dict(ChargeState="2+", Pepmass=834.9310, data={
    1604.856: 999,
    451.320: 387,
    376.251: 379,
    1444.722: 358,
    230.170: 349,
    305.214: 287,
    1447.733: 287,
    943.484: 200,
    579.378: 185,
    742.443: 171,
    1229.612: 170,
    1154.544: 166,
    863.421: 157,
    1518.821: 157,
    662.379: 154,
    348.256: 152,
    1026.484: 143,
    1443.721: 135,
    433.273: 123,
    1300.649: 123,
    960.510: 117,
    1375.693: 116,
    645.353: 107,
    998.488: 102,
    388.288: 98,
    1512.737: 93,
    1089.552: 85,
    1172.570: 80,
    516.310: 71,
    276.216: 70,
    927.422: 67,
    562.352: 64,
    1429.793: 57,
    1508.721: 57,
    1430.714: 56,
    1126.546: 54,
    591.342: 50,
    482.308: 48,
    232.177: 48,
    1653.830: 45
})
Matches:
- (+304.21)-AGM(+15.99)EW(+31.99)YQK(+304.21) [90%]
Modified residues: a TMTpro tag on the N-terminus, oxidation on M3, dioxidation on W5 and a TMTpro tag on K8; Calculated monoisotopic mass: 1667.8474 Da; Error: +0.0 ppm; Explained intensity: 46%; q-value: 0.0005; Protein: Dermatopontin (Dpt, Q9QZZ6); Location: 98-105; Protein's organism: Mus musculus
Ions assigned: 451.320 y1, 376.251 b1, 305.214 cleaved tag, 943.484 y4-NH3, 579.378 y2, 742.443 y3, 1229.612 y7-CH4SO, 1154.544 b7-CH4SO, 863.421 b5-CH4SO, 348.256 a1, 1026.484 b6-CH4SO, 433.273 b2, 960.510 y4, 645.353 b4-CH4SO, 1089.552 y5, 516.310 b3-CH4SO, 927.422 b5, 562.352 y2-NH3

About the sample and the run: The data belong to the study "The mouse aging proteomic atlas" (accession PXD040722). Organism of origin: Mus musculus. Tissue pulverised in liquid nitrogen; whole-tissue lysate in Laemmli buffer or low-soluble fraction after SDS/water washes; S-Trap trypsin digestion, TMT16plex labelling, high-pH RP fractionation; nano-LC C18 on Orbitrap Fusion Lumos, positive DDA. Recorded for this sample: strain: C57BL/6J; genotype: wild type; mixed in run: ages 6, 15, 24 and 30 months. The proteins had been digested by trypsin. Measured on Orbitrap Fusion Lumos.